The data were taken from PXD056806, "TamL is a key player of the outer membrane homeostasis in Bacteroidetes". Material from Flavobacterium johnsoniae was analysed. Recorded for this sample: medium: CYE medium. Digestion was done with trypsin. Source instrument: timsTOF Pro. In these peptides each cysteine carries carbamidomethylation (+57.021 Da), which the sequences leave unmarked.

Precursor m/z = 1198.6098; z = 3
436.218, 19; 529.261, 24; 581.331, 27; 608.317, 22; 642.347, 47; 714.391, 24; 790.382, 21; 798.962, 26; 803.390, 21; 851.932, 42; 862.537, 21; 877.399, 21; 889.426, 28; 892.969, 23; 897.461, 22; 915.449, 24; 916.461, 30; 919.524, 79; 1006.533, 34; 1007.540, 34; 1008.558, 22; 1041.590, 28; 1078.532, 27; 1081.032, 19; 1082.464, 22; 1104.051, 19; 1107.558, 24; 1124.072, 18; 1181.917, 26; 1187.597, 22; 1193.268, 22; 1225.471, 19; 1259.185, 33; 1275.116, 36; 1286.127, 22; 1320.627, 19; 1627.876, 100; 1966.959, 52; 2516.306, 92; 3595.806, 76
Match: ITEANIAAMYPVIADEYTPFYTLSPLQASYIK (confidence 90%)
Elemental formula: C168H253N35O50S
Theoretical neutral mass: 3592.8051 Da
Error: +0.7 ppm
Share of listed intensity explained: 40%
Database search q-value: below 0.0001
Source protein: RagB/SusD domain protein (Fjoh_2893, A5FFU9)
Position in protein: 393-424
Taxon: Flavobacterium johnsoniae
Neutral mass: 3592.808 Da
Residues the ladder does not order: I1-N5, A7-M9, P11-I13, A14-T18, P19-S24, P25-Q27, A28-K32
Fragment matches:
529.261: b_5
581.331: y_5
642.347: b_6
897.461: b_9-H2O
915.449: b_9
919.524: y_8
1078.532: b_10
1104.051: y_19^2
1627.876: y_14
1966.959: b_18
2516.306: y_22